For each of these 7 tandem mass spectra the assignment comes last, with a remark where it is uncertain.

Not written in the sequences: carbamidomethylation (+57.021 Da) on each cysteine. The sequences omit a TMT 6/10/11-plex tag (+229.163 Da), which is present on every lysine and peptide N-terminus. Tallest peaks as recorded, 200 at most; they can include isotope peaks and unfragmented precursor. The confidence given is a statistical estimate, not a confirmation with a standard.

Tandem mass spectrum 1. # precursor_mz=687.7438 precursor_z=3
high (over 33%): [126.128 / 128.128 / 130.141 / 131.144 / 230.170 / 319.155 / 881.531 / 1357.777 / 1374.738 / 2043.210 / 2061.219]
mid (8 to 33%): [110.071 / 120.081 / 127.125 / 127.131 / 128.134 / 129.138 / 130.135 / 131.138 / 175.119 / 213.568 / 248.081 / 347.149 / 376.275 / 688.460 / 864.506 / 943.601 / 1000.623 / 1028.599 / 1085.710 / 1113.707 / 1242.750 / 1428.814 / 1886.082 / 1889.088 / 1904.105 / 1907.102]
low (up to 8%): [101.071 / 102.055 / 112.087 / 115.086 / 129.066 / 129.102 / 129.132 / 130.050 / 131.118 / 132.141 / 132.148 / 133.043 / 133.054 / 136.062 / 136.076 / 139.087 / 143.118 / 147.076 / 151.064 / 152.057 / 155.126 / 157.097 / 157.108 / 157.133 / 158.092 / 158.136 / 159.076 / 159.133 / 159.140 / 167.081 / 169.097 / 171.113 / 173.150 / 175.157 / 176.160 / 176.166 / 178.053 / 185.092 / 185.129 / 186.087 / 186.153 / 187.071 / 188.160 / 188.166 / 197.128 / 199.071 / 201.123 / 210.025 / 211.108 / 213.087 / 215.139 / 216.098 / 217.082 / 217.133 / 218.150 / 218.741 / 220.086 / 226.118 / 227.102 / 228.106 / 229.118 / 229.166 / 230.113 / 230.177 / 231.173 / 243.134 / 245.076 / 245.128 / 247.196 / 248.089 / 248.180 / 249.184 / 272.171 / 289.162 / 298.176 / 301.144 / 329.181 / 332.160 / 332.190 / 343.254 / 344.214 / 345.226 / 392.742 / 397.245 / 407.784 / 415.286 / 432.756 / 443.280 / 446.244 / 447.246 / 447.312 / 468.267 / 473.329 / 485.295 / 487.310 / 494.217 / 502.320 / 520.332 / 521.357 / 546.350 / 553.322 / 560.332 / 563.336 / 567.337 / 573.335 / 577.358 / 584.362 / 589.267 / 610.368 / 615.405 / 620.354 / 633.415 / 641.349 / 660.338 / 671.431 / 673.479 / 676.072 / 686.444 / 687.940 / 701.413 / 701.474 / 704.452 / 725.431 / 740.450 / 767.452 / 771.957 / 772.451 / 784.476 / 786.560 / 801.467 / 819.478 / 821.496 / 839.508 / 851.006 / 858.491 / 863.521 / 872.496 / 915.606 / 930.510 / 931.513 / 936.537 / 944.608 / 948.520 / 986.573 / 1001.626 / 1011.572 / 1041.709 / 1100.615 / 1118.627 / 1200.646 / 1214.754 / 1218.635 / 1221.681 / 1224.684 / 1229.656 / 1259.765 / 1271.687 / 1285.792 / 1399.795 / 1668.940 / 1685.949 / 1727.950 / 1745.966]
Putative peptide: no peptide assigned

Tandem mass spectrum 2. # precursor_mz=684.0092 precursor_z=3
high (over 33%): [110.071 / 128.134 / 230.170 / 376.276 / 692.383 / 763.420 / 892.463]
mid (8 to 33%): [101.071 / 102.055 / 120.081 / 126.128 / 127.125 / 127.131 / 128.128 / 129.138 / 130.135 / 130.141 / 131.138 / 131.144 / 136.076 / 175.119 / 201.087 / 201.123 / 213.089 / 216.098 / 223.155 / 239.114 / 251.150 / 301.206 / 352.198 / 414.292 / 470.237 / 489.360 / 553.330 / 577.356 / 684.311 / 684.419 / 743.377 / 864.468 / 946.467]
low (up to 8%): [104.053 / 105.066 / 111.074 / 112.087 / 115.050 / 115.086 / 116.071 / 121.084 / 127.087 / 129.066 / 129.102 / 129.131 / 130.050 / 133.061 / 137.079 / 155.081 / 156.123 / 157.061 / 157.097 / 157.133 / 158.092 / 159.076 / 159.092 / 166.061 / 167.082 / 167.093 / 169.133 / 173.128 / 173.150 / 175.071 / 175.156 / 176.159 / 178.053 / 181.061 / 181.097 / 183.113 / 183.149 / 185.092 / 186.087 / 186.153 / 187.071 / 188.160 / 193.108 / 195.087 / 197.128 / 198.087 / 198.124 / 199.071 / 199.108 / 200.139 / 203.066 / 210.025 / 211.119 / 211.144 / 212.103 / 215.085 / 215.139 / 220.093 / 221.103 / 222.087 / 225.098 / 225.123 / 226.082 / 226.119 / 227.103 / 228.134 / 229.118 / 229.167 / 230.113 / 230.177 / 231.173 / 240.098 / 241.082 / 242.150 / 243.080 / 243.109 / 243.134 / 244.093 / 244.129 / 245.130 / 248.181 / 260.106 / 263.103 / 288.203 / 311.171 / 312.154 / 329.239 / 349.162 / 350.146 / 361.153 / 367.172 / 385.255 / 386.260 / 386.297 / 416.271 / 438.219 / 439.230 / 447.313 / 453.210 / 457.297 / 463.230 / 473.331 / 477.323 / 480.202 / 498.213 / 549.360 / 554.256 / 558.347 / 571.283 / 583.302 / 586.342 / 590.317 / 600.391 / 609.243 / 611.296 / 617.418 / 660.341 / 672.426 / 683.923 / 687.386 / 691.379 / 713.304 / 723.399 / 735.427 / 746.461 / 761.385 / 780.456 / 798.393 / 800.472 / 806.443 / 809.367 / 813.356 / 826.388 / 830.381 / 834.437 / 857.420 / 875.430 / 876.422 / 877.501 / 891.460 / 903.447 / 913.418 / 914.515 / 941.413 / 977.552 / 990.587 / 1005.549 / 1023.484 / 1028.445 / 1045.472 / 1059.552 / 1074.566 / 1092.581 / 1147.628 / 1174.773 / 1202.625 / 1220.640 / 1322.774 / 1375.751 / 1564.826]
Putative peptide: no reliable match

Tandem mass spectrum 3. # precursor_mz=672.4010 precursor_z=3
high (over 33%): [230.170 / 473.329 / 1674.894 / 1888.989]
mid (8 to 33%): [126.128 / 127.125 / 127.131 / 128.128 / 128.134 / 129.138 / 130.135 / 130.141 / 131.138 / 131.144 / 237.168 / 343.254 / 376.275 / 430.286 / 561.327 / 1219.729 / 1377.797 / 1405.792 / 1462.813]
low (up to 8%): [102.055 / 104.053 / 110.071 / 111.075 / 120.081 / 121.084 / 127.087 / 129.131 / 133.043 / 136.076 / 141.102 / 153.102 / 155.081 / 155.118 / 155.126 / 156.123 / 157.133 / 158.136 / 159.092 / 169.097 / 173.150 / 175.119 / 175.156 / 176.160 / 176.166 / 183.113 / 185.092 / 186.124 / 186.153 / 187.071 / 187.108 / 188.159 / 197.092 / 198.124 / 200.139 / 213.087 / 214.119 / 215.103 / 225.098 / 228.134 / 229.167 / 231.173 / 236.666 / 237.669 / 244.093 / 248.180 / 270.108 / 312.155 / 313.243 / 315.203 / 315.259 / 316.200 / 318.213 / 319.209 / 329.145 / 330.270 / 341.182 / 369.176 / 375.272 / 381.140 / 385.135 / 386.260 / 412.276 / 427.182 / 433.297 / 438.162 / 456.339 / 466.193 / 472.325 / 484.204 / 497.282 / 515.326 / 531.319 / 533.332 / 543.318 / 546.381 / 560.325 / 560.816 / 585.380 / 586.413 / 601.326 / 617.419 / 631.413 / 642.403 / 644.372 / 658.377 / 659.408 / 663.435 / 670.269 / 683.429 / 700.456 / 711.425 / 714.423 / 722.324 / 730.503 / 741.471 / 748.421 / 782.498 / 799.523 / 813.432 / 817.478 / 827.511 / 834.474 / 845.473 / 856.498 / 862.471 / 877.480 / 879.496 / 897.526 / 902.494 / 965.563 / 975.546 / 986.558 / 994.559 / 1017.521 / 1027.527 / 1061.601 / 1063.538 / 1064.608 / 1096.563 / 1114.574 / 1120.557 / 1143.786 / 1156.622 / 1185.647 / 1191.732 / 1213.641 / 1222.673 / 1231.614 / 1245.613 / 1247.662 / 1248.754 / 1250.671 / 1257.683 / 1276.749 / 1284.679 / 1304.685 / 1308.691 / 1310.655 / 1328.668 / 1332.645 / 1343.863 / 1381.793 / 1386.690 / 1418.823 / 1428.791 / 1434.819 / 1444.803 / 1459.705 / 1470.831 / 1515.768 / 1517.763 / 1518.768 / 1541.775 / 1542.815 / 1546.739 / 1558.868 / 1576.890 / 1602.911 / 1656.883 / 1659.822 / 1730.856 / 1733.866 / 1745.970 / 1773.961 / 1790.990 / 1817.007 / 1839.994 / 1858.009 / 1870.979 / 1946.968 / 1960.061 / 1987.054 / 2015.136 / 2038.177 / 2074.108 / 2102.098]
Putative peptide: not identified

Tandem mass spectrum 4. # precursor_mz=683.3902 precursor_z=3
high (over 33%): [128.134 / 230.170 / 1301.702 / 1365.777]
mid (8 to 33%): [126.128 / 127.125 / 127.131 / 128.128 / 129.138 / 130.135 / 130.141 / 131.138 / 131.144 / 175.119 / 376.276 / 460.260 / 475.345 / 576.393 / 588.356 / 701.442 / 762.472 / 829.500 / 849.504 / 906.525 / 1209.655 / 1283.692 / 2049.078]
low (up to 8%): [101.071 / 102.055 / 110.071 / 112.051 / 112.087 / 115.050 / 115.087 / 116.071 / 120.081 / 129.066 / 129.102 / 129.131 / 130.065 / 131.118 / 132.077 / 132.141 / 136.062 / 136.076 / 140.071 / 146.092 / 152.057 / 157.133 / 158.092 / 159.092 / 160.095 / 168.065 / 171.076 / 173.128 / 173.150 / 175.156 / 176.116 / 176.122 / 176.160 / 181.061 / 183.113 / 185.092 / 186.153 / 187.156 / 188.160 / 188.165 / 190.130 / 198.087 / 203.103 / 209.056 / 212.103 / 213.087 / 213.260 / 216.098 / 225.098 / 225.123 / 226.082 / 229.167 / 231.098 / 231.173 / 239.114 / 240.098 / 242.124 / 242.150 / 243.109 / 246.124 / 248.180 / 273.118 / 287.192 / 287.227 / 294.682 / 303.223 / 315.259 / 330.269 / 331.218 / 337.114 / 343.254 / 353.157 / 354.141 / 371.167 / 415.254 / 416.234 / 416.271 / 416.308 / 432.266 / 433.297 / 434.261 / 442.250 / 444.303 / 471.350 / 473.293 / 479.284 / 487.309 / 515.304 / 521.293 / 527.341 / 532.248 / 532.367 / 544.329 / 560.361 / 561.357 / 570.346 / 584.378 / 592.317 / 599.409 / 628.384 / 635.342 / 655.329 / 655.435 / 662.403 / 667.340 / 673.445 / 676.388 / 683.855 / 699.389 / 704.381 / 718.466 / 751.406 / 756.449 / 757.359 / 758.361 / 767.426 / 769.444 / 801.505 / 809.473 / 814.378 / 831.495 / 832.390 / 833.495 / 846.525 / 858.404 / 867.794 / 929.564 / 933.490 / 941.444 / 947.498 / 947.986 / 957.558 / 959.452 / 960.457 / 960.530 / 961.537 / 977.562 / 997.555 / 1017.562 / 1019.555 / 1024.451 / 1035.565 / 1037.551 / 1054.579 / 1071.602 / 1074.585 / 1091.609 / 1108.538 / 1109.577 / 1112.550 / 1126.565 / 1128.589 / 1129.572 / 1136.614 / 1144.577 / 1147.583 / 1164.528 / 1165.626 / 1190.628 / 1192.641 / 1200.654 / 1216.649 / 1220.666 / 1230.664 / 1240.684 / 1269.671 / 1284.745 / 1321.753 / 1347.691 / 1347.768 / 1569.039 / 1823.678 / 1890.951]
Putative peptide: none found

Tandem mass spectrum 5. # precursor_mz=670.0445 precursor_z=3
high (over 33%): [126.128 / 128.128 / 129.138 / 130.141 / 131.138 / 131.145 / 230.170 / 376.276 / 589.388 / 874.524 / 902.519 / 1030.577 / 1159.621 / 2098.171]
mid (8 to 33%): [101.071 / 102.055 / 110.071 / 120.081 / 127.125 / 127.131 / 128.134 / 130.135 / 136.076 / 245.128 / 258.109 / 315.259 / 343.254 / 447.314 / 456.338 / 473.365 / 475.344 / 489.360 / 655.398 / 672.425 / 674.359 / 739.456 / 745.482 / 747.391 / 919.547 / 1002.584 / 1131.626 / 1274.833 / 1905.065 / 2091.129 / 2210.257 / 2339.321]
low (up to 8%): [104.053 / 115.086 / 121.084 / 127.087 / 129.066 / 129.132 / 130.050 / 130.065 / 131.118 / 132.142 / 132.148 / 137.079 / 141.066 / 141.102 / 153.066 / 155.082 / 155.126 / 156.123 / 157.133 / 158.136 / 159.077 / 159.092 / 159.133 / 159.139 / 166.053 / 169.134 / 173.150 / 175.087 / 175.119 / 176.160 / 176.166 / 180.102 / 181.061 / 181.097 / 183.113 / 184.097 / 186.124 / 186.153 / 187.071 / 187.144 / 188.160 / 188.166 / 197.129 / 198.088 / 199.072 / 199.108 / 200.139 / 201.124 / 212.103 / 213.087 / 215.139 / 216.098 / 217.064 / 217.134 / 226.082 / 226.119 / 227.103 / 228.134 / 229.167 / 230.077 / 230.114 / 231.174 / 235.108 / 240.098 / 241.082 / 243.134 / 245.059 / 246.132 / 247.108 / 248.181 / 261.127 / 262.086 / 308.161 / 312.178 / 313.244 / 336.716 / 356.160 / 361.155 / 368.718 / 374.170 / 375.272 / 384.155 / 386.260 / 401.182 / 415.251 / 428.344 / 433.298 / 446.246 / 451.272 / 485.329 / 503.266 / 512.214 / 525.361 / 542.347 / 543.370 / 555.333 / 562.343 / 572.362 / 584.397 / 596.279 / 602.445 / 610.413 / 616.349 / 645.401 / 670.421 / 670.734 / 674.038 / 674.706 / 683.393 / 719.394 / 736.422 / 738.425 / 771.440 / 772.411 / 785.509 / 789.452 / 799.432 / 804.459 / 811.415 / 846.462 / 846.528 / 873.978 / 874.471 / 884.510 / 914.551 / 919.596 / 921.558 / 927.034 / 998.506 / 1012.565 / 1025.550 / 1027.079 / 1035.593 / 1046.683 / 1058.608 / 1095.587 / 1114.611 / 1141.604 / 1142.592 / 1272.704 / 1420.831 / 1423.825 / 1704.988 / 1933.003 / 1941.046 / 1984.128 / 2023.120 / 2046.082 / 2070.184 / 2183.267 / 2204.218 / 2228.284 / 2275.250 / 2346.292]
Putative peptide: no confident match

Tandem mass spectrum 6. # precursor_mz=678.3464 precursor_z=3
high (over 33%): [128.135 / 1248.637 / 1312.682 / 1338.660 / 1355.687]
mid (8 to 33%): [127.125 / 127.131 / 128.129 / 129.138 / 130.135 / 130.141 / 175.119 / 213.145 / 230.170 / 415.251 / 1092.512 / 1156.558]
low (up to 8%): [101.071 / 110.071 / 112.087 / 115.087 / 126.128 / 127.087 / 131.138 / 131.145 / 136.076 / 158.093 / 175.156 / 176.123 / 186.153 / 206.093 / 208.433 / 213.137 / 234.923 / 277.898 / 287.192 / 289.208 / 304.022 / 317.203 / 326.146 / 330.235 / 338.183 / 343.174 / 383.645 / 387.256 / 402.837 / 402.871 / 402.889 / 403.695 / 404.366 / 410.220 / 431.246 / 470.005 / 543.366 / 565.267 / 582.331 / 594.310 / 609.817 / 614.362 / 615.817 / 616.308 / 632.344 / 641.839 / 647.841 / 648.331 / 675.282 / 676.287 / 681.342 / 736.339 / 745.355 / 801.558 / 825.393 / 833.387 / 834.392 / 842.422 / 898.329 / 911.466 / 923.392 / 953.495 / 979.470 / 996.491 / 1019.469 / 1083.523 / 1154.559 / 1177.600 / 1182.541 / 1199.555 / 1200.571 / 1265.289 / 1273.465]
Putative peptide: no peptide assigned

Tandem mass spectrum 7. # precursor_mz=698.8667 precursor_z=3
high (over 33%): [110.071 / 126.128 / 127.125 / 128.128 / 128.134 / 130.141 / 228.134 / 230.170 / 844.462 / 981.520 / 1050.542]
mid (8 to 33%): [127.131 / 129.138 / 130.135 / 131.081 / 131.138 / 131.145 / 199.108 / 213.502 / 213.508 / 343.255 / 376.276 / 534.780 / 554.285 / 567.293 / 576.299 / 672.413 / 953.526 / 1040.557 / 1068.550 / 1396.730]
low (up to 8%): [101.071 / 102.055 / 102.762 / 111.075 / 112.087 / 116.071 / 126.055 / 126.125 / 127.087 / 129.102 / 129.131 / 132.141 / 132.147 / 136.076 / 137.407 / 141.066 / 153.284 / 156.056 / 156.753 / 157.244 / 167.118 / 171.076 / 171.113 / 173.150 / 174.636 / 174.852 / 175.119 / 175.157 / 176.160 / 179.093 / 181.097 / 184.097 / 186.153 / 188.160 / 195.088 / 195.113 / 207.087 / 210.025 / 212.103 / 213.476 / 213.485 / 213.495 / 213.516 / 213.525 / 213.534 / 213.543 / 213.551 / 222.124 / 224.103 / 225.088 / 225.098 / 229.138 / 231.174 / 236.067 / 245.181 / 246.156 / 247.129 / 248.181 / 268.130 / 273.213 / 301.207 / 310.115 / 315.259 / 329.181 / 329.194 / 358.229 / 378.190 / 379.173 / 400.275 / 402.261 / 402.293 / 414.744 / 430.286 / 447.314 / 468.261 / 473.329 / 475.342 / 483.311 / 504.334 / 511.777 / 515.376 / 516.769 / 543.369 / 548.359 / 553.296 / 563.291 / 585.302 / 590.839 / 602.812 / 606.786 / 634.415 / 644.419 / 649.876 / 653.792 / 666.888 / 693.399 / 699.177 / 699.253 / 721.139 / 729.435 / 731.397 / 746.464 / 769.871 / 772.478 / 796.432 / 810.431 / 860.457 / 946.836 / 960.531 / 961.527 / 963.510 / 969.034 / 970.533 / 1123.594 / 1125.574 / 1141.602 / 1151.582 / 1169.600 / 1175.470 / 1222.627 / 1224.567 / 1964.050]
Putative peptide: unknown

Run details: Organism(s): Homo sapiens. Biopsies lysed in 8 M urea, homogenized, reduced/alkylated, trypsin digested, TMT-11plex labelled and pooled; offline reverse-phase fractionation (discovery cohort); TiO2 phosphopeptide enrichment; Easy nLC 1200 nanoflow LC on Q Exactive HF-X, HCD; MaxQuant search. Proteins were proteolysed with trypsin. Tandem mass spectra were obtained on Q Exactive HF-X. The software merged each recognised isotope cluster into one peak at charge 1.